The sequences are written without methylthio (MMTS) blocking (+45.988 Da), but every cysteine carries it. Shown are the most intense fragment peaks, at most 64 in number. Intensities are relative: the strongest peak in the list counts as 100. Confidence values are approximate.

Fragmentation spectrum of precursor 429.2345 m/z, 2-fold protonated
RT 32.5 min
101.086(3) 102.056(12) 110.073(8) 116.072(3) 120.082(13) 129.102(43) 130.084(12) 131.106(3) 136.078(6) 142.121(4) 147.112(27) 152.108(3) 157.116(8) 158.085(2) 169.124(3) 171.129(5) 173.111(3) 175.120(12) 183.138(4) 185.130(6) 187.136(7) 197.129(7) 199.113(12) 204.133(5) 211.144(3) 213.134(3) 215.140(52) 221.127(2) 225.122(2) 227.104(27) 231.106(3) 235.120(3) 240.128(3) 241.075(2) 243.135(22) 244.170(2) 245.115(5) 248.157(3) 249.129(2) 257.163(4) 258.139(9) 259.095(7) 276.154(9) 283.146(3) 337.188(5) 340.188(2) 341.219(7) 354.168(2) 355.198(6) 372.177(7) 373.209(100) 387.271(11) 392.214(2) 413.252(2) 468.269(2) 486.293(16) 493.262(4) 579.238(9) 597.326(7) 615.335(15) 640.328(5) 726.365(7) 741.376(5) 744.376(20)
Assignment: LEELPEK
ID confidence: secure, 99%
Modified residues: none
Calculated monoisotopic mass: 856.4542 Da
From protein: Uncharacterized protein (KY290_002110, A0ABQ7WP49)
Position in protein: 60-66
Organism: Solanum tuberosum
Order taken from the database: none
Fragment assignments:
101.086(3) [?] 102.056(12) [Imm-E] 110.073(8) [?] 116.072(3) [?] 120.082(13) [?] 129.102(43) [y1-H2O] 130.084(12) [y1-NH3] 131.106(3) [?] 136.078(6) [?] 142.121(4) [?] 147.112(27) [y1] 152.108(3) [?] 157.116(8) [?] 158.085(2) [?] 169.124(3) [?] 171.129(5) [?] 173.111(3) [?] 175.120(12) [?] 183.138(4) [?] 185.130(6) [?] 187.136(7) [?] 197.129(7) [?] 199.113(12) [?] 204.133(5) [?] 211.144(3) [int(LP)] 213.134(3) [?] 215.140(52) [a2] 221.127(2) [?] 225.122(2) [b2-H2O] 227.104(27) [int(PE)] 231.106(3) [?] 235.120(3) [?] 240.128(3) [?] 241.075(2) [?] 243.135(22) [b2] 244.170(2) [?] 245.115(5) [?] 248.157(3) [?] 249.129(2) [?] 257.163(4) [?] 258.139(9) [?] 259.095(7) [int(EE)] 276.154(9) [y2] 283.146(3) [?] 337.188(5) [?] 340.188(2) [int(ELP)] 341.219(7) [?] 354.168(2) [b3-H2O] 355.198(6) [y3-H2O] 372.177(7) [b3] 373.209(100) [y3] 387.271(11) [?] 392.214(2) [?] 413.252(2) [?] 468.269(2) [?] 486.293(16) [y4] 493.262(4) [?] 579.238(9) [?] 597.326(7) [y5-H2O] 615.335(15) [y5] 640.328(5) [?] 726.365(7) [y6-H2O] 741.376(5) [?] 744.376(20) [y6]

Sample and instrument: The sample originates from Solanum tuberosum. The sample: material: tuber tissue. The digesting enzyme was trypsin. The peptides were measured on Q Exactive.